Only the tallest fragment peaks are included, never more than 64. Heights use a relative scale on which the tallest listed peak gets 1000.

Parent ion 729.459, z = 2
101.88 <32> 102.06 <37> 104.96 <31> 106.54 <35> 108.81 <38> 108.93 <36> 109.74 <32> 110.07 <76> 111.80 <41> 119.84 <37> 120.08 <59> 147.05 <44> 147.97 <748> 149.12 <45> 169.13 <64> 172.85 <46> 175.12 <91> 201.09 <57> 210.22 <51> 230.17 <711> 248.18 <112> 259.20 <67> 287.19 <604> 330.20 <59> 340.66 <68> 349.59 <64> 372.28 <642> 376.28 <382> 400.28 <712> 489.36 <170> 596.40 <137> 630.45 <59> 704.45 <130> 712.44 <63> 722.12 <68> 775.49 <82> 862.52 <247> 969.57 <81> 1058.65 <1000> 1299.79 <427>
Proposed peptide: [TMT6plex]-GIPVSASQLK[TMT6plex]
Chance of being right: 0.99
Elemental formula: C60[13C]8H118N14[15N]2O18
Calculated mass: 1456.9019 Da
Intensity explained: 66%
Bonds covered: 7 of 9
Protein: Adhesion G protein-coupled receptor F1 (ADGRF1, A0A8C0SKA0)
Location: 454-463
Organism: Canis lupus
Order not fixed by the main ion series: P3-V4, S7-Q8
Matched peaks: 230.17 whole tag, 259.20 a1+, 287.19 b1+, 372.28 a2+, 376.28 y1+, 400.28 b2+, 489.36 y2+, 596.40 b4+, 704.45 y4+, 775.49 y5+, 862.52 y6+, 969.57 b8+, 1058.65 y8+

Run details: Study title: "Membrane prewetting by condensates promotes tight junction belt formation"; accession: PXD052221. The analysed material came from Canis lupus familiaris. Experimental condition: strain: MDCK-II. The enzyme used for digestion was trypsin. Instrument: Orbitrap Fusion Lumos.